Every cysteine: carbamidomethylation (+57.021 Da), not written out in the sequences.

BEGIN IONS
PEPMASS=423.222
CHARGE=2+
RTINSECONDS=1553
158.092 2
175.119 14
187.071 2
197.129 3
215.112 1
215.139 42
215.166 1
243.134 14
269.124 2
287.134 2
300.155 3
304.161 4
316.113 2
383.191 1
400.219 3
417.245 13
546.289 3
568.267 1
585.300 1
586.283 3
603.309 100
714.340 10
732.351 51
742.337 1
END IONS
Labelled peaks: y1 +R = 175.12, y2 +E = 304.16, y3 +L = 417.25, y4 +E = 546.29, y5 +G = 603.31, y6 +E = 732.35, b2 +LE = 243.13, b3 +G = 300.16, y1-NH3 = 158.09, y2-NH3 = 287.13, y3-NH3 = 400.22, y5-H2O = 585.30, y5-NH3 = 586.28, y6-H2O = 714.34, a2 = 215.14, internal EG = 187.07, internal EGE = 316.11
Candidate: LEGELER
Confidence: high
Monoisotopic mass: 844.4290 Da
Explained intensity: 96%
Bonds covered: 6 of 6
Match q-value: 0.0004
Neutral mass: 844.429 Da
Peptide ends: one end was not made by the enzyme
Residues whose order the peaks leave open: none

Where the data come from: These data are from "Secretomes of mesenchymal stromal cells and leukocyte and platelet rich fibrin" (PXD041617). The specimen is from Homo sapiens. Sample details: material: L-PRF conditioned medium; extract: conditioned medium, 3 kDa ultrafiltration. Proteolysis: trypsin. Spectra were acquired by HCD fragmentation; the instrument was LTQ Orbitrap Elite.